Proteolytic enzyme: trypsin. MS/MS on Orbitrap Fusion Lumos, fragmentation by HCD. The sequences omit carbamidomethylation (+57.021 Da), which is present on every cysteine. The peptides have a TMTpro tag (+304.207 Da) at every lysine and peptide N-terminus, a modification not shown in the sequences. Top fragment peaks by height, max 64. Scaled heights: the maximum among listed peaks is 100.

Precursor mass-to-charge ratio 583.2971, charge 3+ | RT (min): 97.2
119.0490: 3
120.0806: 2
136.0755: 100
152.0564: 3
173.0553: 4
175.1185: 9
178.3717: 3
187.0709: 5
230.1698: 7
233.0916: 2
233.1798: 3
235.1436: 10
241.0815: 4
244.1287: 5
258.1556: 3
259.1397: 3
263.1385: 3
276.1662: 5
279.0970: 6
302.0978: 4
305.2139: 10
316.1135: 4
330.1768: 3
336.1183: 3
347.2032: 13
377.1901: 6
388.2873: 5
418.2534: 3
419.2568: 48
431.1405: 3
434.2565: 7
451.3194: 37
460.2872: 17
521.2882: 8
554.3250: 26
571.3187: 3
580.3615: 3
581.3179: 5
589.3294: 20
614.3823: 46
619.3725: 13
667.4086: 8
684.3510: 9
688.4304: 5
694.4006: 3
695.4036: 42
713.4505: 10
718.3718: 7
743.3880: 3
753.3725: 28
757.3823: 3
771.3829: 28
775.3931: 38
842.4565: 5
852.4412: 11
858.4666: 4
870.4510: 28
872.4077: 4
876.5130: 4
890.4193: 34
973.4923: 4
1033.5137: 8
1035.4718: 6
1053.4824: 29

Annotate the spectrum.
136.0755 → Y immonium
173.0553 → internal-DG
175.1185 → y1
187.0709 → internal-GE
258.1556 → y2-H2O
259.1397 → y2-NH3
276.1662 → y2
279.0970 → internal-YD
302.0978 → internal-DGE
305.2139 → intact tag
316.1135 → internal-GEE
330.1768 → y3-NH3
336.1183 → internal-YDG
347.2032 → y3
419.2568 → b1
431.1405 → internal-DGEE
460.2872 → y4
554.3250 → a2
571.3187 → y5-H2O
589.3294 → y5
667.4086 → a3
695.4036 → b3
718.3718 → y6
757.3823 → y7-H2O
775.3931 → y7
858.4666 → b4
872.4077 → y8-H2O
890.4193 → y8
973.4923 → b5
1035.4718 → y9-H2O
1053.4824 → y9

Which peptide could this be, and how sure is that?
NYLYDGEEIATR
Posterior probability: 99%

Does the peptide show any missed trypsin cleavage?
None.

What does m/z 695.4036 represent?
That's b3 at m/z 695.4036, in other words the first 3 residues (NYL), charge 1+.

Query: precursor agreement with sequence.
Theory gives m/z 583.2989; the error is then -3.1 ppm.

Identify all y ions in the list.
y1, y2, y3, y4, y5, y6, y7, y8 and y9.